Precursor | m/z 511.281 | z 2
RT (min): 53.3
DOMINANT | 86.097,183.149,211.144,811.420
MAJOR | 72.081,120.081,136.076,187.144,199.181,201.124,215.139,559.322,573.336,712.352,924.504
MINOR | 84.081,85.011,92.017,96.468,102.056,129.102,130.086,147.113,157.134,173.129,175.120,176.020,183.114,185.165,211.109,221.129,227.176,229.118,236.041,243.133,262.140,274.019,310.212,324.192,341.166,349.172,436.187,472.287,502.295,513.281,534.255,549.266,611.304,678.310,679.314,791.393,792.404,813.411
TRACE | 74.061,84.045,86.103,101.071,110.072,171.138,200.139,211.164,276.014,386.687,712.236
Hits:
1) PLVTVYSDK, probability 99%
Matched intensity: 60%
Order not fixed by the main ion series: V5-Y6
Labelled peaks:
immonium V: 72.081
immonium T: 74.061
immonium K-NH3: 84.081
immonium L/I: 86.097
y1-H2O+: 129.102
y1-NH3+: 130.086
immonium Y: 136.076
y1+: 147.113
VT-CO internal: 173.129
VT-H2O internal: 183.114
a2+: 183.149
VT internal: 201.124
b2+: 211.144
y2+: 262.140
b3+: 310.212
y3+: 349.172
y5+: 611.304
y6+: 712.352
y7+: 811.420
y8+: 924.504

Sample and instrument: The study covers Caenorhabditis briggsae and Pristionchus pacificus. Sample conditions: material: whole animals (gravid adults); genotype: wild type; treatment: IgG control (rabbit IgG); time: adult; extract: immunoprecipitation. Digestion protease: trypsin. Acquired on Q Exactive Plus with HCD.